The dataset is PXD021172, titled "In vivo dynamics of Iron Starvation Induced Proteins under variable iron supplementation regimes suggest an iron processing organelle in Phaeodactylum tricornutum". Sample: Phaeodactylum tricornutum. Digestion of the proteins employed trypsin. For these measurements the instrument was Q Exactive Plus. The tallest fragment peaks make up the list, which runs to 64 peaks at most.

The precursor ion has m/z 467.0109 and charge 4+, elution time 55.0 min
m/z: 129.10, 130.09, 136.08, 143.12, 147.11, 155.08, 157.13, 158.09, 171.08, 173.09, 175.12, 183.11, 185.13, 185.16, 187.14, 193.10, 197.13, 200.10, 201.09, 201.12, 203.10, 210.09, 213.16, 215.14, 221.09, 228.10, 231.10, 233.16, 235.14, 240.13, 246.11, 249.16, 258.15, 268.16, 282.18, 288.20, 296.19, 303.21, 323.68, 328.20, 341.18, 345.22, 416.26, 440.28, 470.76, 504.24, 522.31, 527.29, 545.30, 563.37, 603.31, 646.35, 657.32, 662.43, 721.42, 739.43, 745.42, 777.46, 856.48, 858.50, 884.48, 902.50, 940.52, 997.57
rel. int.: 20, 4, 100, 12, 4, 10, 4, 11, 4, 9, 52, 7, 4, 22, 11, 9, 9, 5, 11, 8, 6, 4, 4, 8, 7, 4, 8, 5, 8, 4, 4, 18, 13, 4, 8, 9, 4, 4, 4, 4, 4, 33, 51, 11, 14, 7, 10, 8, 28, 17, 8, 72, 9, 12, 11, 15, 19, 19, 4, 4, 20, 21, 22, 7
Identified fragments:
y1 +R 175.12
y2 +I 288.20
y3 +G 345.22
y4 +A 416.26
y5 +E 545.30
y6 +T 646.35
y6^2 323.68
y7 +V 745.42
y8 +L 858.50
b2 +[+57.0215]-IS 258.15
y1-17 158.09
y3-17 328.20
y5-18 527.29
b2-18 240.13
b3-64 341.18
a1 143.12
internal LA-28 157.13
internal EA-28 173.09
internal VT-18 183.11
internal LA 185.13
internal LV-28 185.16
internal GY-28 193.10
internal EA 201.09
internal VT 201.12
internal TE-28 203.10
internal LV 213.16
internal GY 221.09
internal TE 231.10
immonium Y 136.08
Leading candidate: [+57.0215]-ISM[+15.9949]LAVVGYLVTEAGIR
P(correct): 0.65